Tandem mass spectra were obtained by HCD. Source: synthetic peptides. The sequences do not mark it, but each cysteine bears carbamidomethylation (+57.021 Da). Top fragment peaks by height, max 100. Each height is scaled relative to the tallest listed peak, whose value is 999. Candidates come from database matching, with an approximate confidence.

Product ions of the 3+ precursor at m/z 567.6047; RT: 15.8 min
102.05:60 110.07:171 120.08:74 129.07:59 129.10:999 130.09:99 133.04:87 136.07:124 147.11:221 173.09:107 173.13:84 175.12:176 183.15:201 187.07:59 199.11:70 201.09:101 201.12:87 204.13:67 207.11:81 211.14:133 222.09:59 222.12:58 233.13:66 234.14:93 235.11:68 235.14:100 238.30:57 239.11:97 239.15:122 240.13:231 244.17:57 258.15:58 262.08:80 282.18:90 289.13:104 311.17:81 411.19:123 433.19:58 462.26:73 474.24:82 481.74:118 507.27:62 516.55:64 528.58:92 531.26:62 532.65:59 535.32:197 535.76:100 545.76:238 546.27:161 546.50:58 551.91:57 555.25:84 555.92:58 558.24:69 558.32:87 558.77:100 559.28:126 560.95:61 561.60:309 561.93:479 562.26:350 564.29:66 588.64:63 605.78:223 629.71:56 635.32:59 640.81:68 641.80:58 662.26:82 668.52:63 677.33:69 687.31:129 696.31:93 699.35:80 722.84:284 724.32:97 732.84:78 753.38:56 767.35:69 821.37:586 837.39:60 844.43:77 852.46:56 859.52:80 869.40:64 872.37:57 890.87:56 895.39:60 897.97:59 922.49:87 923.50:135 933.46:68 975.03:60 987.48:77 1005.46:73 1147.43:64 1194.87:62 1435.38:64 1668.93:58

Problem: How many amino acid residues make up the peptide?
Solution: Peptide length = 14 residues.

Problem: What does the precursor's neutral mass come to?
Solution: In daltons, 1699.792, from (m/z − 1.00728) × 3.

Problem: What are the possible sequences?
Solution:
* QKAYTCKPCGNAFR	99%

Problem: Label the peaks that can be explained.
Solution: 175.12 [y1], 507.27 [y4], 564.29 [y5], 724.32 [y6], 821.37 [y7], 411.19 [y7++], 555.25 [y9++], 605.78 [y10++], 687.31 [y11++], 239.15 [b2-H2O], 240.13 [b2-NH3], 120.08 [b2-H2O++], 311.17 [b3-NH3], 474.24 [b4-NH3], 561.60 [precursor-H2O+++], 561.93 [precursor-NH3+++], 133.04 [imm(C(cam))], 136.07 [imm(Y)]